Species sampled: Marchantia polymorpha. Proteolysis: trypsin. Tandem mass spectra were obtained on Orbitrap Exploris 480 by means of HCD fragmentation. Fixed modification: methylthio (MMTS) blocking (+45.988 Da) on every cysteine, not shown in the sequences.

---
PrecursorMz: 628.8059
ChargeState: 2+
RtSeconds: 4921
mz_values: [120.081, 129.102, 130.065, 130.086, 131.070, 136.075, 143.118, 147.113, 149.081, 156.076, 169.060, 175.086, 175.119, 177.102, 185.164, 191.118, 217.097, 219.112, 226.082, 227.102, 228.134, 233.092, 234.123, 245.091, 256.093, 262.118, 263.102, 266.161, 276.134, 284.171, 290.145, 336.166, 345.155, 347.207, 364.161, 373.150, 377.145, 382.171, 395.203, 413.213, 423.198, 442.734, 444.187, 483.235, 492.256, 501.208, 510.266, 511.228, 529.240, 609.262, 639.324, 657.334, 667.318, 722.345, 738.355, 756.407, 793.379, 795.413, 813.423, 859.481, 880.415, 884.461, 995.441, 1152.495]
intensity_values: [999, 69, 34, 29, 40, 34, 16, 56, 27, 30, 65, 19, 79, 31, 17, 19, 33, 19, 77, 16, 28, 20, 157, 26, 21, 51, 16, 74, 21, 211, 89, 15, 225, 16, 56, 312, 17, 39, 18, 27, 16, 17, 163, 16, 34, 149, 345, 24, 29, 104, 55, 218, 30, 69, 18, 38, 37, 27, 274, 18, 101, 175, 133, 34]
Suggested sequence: AD(-h2o)GFAGVFPEHK, 0.90
Mods: dehydration on D2
Error: -1.1 ppm
Bond coverage: 10 of 11
Precursor neutral mass: 1255.597 Da
Order not shown by the fragments: A1-D2
Fragment ions:
- 120.081: Imm-F
- 510.266: y(4)
- 373.150: b(4)
- 813.423: y(7)
- 345.155: a(4)
- 657.334: y(5)
- 284.171: y(2)
- 884.461: y(8)
- 444.187: b(5)
- 501.208: b(6)
- 226.082: b(3)
- 266.161: y(2)-H2O
- 129.102: y(1)-H2O
- 169.060: b(2)
- 364.161: internal PEH
- 147.113: y(1)
- 639.324: y(5)-H2O
- 756.407: y(6)
- 492.256: y(4)-H2O
- 130.086: y(1)-NH3
- 228.134: internal AGV
- 413.213: y(3)
- 795.413: y(7)-H2O
- 511.228: internal FPEH
- 276.134: internal GFA
- 191.118: internal FA-CO
- 219.112: internal FA
- 395.203: y(3)-H2O
- 442.734: y(8)(2+)
- 227.102: internal PE